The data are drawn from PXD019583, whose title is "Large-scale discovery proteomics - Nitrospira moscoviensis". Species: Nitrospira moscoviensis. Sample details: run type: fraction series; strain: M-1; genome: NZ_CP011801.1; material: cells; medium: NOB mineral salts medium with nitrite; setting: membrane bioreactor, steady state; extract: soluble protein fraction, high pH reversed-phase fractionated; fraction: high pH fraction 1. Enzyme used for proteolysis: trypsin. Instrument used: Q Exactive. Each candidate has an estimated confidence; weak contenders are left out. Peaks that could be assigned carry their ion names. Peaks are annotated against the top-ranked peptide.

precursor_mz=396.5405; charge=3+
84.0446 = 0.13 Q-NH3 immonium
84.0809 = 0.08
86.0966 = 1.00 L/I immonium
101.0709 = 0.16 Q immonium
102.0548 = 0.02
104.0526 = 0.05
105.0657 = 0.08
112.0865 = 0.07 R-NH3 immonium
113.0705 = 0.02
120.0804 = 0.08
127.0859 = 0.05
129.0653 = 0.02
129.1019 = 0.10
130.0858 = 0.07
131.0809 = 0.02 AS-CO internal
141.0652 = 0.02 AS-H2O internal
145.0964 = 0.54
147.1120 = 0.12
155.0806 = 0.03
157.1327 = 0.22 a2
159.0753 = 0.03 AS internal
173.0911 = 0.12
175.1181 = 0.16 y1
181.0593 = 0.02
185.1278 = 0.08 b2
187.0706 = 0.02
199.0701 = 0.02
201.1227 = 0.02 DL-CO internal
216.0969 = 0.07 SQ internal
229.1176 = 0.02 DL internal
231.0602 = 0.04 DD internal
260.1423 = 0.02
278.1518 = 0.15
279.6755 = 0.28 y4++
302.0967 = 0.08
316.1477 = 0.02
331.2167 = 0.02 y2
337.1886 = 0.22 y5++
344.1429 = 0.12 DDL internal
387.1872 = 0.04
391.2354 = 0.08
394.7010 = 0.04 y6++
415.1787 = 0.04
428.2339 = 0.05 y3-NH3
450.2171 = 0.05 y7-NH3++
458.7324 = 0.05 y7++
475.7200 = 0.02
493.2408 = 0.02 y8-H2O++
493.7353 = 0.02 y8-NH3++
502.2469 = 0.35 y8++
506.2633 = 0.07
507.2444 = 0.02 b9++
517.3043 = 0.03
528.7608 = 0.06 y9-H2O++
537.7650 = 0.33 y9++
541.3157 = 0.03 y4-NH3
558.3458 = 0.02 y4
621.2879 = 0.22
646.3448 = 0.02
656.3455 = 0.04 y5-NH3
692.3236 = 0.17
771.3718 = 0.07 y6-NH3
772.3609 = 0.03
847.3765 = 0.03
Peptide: LASQDDLNRR, probability 99%
Elemental formula: C47H82N18O18
Precursor mass error: -4.9 ppm
Bonds covered: 8 of 9
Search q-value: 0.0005
Protein match: Putative Cell division protein ZapB (NITMOv2_4173, A0A0K2GHV9)
Residues: 41-50
Residues the ladder does not order: L7-N8